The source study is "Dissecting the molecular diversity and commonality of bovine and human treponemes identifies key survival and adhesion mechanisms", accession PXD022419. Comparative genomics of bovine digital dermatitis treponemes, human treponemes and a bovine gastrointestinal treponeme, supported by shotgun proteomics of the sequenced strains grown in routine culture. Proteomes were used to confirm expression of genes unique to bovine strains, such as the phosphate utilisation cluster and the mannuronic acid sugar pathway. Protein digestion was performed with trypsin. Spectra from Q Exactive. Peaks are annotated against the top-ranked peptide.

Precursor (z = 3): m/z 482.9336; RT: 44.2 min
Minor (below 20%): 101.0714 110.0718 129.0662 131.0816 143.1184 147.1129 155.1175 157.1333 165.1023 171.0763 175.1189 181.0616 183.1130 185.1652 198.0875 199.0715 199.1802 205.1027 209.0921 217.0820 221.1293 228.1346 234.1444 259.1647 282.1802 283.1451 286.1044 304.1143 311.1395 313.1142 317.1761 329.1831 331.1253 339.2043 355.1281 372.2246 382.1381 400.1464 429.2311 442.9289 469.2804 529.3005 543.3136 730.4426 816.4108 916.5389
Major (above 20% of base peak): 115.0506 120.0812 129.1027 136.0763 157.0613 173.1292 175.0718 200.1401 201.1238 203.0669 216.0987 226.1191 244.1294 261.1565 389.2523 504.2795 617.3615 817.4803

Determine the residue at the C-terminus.
Lysine, written K.

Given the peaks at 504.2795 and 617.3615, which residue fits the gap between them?
For a gap of 113.0820, the match is leucine or isoleucine (L/I), with residue mass 113.0841.

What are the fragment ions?
m/z 147.1129: y1 +K
m/z 261.1565: y2 +N
m/z 131.0816: y2++
m/z 389.2523: y3 +K
m/z 504.2795: y4 +D
m/z 617.3615: y5 +I
m/z 730.4426: y6 +I
m/z 817.4803: y7 +S
m/z 916.5389: y8 +V
m/z 203.0669: b2 +SD
m/z 304.1143: b3 +T
m/z 129.1027: y1-H2O
m/z 244.1294: y2-NH3
m/z 372.2246: y3-NH3
m/z 286.1044: b3-H2O
m/z 400.1464: b4-H2O
m/z 175.0718: a2
m/z 313.1142: internal-DTN-H2O
m/z 329.1831: internal-TNI
m/z 331.1253: internal-DTN

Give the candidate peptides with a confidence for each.
SDTNIVSIIDKNK [confident, 99%]